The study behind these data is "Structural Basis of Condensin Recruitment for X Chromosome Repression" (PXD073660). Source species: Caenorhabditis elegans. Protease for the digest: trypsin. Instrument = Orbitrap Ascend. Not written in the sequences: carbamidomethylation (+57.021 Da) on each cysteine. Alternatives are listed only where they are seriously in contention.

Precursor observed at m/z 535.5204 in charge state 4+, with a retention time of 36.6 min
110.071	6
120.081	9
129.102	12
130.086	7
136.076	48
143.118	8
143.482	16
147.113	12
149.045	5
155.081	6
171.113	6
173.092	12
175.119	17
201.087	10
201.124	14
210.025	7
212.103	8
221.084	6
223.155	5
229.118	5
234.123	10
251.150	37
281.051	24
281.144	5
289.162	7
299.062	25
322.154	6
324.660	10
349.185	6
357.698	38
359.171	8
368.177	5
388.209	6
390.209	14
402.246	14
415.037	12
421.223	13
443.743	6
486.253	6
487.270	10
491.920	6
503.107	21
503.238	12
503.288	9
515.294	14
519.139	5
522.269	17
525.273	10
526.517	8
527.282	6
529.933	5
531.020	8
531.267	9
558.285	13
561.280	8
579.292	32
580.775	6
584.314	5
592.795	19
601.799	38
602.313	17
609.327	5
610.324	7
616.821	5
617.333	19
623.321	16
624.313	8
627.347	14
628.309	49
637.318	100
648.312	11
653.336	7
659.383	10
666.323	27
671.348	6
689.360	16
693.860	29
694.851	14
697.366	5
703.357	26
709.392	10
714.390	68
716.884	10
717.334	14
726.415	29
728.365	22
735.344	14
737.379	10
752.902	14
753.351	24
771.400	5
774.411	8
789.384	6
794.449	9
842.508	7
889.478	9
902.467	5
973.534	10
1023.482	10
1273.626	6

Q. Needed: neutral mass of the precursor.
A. With 1.00728 as the proton mass, (m/z − 1.00728) × 4 = 2138.052 Da.

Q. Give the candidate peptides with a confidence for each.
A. LHHDVRQ(deam)IDSALSSGTVM(ox)R (prob. 0.85)

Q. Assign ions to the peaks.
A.
110.071  imm(H)
175.119  y1
201.124  LS internal
223.155  a2
229.118  ID internal
251.150  b2
281.144  y5-H2O^2
322.154  y2
324.660  y6-H2O^2
368.177  y7-H2O^2
388.209  b3
421.223  y3
491.920  b13^3
503.238  b4
515.294  y5-CH4SO
522.269  y4
531.020  precursor-H2O^4
531.267  precursor-NH3^4
558.285  b9^2
561.280  y5-H2O
579.292  y5
592.795  b10-H2O^2
601.799  b10^2
628.309  b11-H2O^2
637.318  b11^2
648.312  y6-H2O
666.323  y6
689.360  y7-CH4SO
693.860  b12^2
728.365  b13-H2O^2
735.344  y7-H2O
737.379  b13^2
753.351  y7
1273.626  b11